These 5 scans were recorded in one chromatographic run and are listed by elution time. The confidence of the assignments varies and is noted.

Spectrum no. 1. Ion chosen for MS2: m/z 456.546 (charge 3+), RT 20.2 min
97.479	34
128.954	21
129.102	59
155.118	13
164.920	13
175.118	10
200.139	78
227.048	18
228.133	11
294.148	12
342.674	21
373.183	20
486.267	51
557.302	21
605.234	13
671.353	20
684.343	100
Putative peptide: RESIANNSSDM[+15.9949]K, 0.90
Stretches of unproven order: R1-S3, N7-D10, M11-K12
Fragment annotation:
97.479	34	unassigned
128.954	21	unassigned
129.102	59	y1-H2O
155.118	13	unassigned
164.920	13	unassigned
175.118	10	unassigned
200.139	78	unassigned
227.048	18	unassigned
228.133	11	unassigned
294.148	12	y2
342.674	21	unassigned
373.183	20	b3
486.267	51	b4
557.302	21	b5
605.234	13	unassigned
671.353	20	b6
684.343	100	unassigned

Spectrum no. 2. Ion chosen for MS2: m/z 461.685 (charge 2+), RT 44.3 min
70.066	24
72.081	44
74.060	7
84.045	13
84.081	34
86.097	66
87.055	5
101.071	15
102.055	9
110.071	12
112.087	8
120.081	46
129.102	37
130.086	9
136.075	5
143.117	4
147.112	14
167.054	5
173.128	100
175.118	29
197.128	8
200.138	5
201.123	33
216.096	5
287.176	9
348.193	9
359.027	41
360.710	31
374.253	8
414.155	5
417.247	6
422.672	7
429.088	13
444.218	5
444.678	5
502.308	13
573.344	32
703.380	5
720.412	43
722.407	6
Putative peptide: no reliable match

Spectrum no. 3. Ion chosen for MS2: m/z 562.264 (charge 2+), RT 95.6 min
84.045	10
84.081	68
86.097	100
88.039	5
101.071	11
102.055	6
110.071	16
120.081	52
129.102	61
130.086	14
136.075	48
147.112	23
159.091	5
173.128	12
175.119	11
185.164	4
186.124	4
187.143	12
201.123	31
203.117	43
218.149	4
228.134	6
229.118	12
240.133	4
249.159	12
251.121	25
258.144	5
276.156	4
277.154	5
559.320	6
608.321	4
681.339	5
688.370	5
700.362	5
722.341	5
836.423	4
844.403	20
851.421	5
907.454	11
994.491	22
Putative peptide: no confident match

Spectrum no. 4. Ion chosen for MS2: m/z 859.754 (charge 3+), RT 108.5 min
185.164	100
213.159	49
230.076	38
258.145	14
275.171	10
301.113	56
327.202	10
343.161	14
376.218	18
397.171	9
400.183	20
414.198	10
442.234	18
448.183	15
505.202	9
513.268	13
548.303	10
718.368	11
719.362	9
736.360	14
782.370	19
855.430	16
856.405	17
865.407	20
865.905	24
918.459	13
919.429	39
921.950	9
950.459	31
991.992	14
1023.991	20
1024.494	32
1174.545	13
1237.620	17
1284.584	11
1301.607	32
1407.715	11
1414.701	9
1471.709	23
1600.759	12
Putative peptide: VLDNSIYC[+45.9877]KNSAFVEIGC[+45.9877]LIVGK, 0.30
Fragment annotation:
185.164	100	a2
213.159	49	b2
230.076	38	unassigned
258.145	14	unassigned
275.171	10	unassigned
301.113	56	unassigned
327.202	10	unassigned
343.161	14	unassigned
376.218	18	unassigned
397.171	9	unassigned
400.183	20	unassigned
414.198	10	unassigned
442.234	18	b4
448.183	15	unassigned
505.202	9	unassigned
513.268	13	unassigned
548.303	10	unassigned
718.368	11	y7-NH3
719.362	9	unassigned
736.360	14	unassigned
782.370	19	unassigned
855.430	16	unassigned
856.405	17	b15-H2O²⁺
865.407	20	b15²⁺
865.905	24	b15²⁺ 13C
918.459	13	unassigned
919.429	39	unassigned
921.950	9	b16²⁺
950.459	31	b17²⁺
991.992	14	unassigned
1023.991	20	unassigned
1024.494	32	unassigned
1174.545	13	y21-NH3²⁺
1237.620	17	unassigned
1284.584	11	unassigned
1301.607	32	unassigned
1407.715	11	unassigned
1414.701	9	unassigned
1471.709	23	unassigned
1600.759	12	b14

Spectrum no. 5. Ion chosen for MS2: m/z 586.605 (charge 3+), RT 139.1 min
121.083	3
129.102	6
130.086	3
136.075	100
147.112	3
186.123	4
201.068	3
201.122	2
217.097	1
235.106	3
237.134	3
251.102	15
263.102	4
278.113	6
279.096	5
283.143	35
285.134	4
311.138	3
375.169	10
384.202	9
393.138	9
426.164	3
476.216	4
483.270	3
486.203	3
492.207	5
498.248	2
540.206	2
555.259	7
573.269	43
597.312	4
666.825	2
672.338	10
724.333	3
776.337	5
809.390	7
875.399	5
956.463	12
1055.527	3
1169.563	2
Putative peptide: none found

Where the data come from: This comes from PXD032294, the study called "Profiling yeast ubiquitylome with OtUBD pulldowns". The sample material stems from Saccharomyces cerevisiae. Sample conditions: material: whole cell lysate, affinity pulldown eluate; medium: YPD; time: mid-exponential phase. The peptides result from digestion with trypsin. Analysis was carried out on Q Exactive.